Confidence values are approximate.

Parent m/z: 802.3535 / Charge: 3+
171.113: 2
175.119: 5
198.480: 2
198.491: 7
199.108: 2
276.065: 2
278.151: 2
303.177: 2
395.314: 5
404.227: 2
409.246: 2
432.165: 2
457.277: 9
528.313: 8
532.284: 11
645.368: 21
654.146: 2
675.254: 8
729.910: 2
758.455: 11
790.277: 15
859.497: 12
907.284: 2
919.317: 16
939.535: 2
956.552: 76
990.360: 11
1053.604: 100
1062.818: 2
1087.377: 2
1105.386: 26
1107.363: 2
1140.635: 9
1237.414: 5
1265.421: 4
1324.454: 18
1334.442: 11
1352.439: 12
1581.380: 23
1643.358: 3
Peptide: DC(+57.02)RGGEDEADC(+57.02)SPPTIIQTQR, near certain, 99%
Modifications: carbamidomethylation on C2 and carbamidomethylation on C11
Theoretical neutral mass: 2404.0383 Da
Precursor mass error: +0.1 ppm
Matched intensity: 85%
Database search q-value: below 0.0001
Order not fixed by the main ion series: D1-C2, G4-E6
Peak assignments:
171.113: 2 internal-PT-CO
175.119: 5 y1
198.480: 2 ?
198.491: 7 ?
199.108: 2 internal-PT
276.065: 2 b2
278.151: 2 ?
303.177: 2 y2
395.314: 5 ?
404.227: 2 y3
409.246: 2 internal-PPTI
432.165: 2 b3
457.277: 9 ?
528.313: 8 ?
532.284: 11 y4
645.368: 21 y5
654.146: 2 ?
675.254: 8 b6
729.910: 2 ?
758.455: 11 y6
790.277: 15 b7
859.497: 12 y7
907.284: 2 ?
919.317: 16 b8
939.535: 2 y8-NH3
956.552: 76 y8
990.360: 11 b9
1053.604: 100 y9
1062.818: 2 ?
1087.377: 2 b10-H2O
1105.386: 26 b10
1107.363: 2 ?
1140.635: 9 y10
1237.414: 5 a11
1265.421: 4 b11
1324.454: 18 a12
1334.442: 11 b12-H2O
1352.439: 12 b12
1581.380: 23 ?
1643.358: 3 ?

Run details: Biological source: Schistosoma mansoni. Sample conditions: material: esophageal fragment; time: adult, 45 days after mouse infection. Digestion protease: trypsin.